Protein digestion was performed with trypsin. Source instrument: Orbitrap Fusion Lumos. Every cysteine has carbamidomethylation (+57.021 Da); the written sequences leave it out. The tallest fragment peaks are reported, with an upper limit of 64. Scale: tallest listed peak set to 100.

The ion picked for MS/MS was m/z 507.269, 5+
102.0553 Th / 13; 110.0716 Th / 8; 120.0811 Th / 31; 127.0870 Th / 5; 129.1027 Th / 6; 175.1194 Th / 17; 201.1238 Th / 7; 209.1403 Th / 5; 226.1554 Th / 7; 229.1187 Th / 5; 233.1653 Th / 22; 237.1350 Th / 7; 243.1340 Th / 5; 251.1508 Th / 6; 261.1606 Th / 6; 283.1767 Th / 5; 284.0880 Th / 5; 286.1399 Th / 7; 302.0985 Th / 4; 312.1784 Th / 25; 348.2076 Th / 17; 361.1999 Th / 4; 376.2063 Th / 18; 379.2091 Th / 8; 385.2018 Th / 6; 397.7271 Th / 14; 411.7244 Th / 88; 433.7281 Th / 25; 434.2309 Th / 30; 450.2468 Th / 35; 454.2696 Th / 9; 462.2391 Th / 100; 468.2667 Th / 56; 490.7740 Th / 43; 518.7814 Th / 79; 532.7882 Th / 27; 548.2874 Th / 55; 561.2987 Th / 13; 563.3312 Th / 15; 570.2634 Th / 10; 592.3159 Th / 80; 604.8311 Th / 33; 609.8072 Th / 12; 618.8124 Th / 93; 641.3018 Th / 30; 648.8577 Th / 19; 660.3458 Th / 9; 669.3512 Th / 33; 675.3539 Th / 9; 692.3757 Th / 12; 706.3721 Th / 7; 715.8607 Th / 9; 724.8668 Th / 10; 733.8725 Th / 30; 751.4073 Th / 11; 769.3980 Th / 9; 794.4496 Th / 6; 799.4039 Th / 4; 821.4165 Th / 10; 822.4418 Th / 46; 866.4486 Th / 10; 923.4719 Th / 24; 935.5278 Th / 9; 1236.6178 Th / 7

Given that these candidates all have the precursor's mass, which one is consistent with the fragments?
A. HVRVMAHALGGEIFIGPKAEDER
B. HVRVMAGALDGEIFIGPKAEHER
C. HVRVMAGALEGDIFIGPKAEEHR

It is C, HVRVMAGALEGDIFIGPKAEEHR. The b and y ions that match come to 3 for A, 24 for B and 27 for C.

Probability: 0.99
Fragment ions: 175.1194 (y1), 312.1784 (y2), 570.2634 (y4), 641.3018 (y5), 769.3980 (y6), 385.2018 (y6 2+), 866.4486 (y7), 433.7281 (y7 2+), 923.4719 (y8), 462.2391 (y8 2+), 518.7814 (y9 2+), 592.3159 (y10 2+), 648.8577 (y11 2+), 706.3721 (y12 2+), 799.4039 (y14 2+), 237.1350 (b2), 751.4073 (b7), 376.2063 (b7 2+), 822.4418 (b8), 411.7244 (b8 2+), 935.5278 (b9), 468.2667 (b9 2+), 532.7882 (b10 2+), 561.2987 (b11 2+), 1236.6178 (b12), 618.8124 (b12 2+), 675.3539 (b13 2+), 609.8072 (b12-H2O 2+), 209.1403 (a2), 794.4496 (a8), 201.1238 (DI-CO internal), 226.1554 (PK internal), 229.1187 (DI internal), 233.1653 (IF-CO internal), 243.1340 (LE internal), 261.1606 (IF internal), 283.1767 (GPK internal), 284.0880 (EGD-H2O internal), 286.1399 (GDI internal), 302.0985 (EGD internal), 102.0553 (E immonium), 110.0716 (H immonium), 120.0811 (F immonium)